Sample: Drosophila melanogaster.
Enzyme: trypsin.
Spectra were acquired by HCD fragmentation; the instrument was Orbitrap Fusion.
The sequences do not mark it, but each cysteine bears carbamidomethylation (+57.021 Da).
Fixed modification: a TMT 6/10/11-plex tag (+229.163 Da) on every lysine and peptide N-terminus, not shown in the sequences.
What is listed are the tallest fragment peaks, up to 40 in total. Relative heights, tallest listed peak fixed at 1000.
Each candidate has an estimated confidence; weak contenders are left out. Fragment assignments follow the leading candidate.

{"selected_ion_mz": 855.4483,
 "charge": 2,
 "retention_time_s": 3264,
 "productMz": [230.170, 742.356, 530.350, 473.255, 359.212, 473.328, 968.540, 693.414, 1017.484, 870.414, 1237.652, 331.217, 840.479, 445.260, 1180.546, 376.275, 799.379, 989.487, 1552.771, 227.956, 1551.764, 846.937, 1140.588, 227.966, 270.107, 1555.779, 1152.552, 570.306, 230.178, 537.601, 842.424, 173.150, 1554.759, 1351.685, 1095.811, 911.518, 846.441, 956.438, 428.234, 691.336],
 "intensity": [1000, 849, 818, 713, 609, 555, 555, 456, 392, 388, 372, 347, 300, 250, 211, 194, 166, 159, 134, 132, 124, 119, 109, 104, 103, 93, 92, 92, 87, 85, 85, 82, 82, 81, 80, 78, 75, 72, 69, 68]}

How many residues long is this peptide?
Its length is 12 residues.

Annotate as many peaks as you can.
376.275 y1 +K
473.328 y2 +P
530.350 y3 +G
693.414 y4 +Y
840.479 y5 +F
911.518 y6 +A
968.540 y7 +G
1140.588 y9 +GD
1237.652 y10 +P
1351.685 y11 +N
359.212 b1 +E
473.255 b2 +N
570.306 b3 +P
742.356 b5 +GD
799.379 b6 +G
870.414 b7 +A
1017.484 b8 +F
1180.546 b9 +Y
331.217 a1
445.260 a2
842.424 a7
989.487 a8
1152.552 a9
846.441 p-18(2+)
846.937 p-17(2+)
270.107 internal PGD
230.170 whole tag

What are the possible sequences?
ENPGDGAFYGPK
Est. probability: 0.99
Other candidates: n/a

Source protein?
threonine--tRNA ligase (ThrRS, Q8MRL7), residues 558 to 569.